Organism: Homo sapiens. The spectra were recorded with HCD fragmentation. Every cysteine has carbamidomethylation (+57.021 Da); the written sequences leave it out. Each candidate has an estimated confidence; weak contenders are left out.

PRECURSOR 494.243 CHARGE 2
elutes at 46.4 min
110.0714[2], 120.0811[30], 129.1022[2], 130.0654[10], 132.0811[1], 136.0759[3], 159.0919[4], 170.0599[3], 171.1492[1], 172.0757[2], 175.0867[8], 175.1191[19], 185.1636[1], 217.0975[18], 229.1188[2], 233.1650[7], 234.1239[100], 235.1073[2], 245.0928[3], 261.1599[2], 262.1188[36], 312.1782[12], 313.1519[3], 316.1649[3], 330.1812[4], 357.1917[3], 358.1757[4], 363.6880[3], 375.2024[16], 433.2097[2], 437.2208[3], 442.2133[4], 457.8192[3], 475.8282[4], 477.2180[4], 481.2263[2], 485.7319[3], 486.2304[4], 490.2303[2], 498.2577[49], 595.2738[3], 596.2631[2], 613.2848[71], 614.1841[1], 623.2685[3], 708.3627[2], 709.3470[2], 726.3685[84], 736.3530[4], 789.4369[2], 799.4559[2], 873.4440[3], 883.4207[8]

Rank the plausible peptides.
NFIDWHR
Confidence: high, 99%

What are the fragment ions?
110.0714  H immonium
120.0811  F immonium
159.0919  W immonium
175.1191  y(1)+
229.1188  internal ID
233.1650  internal FI-CO
234.1239  a(2)+
245.0928  b(2)-NH3+
261.1599  internal FI
262.1188  b(2)+
312.1782  y(2)+
357.1917  b(3)-H2O+
358.1757  b(3)-NH3+
363.6880  y(5)++
375.2024  b(3)+
437.2208  y(6)++
481.2263  y(3)-NH3+
485.7319  p-NH3++
486.2304  p-NH3++ iso1
490.2303  b(4)+
498.2577  y(3)+
595.2738  y(4)-H2O+
596.2631  y(4)-NH3+
613.2848  y(4)+
708.3627  y(5)-H2O+
709.3470  y(5)-NH3+
726.3685  y(5)+
873.4440  y(6)+

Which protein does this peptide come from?
Centrosomal protein POC5 (POC5, Q8NA72), residues 184 to 190.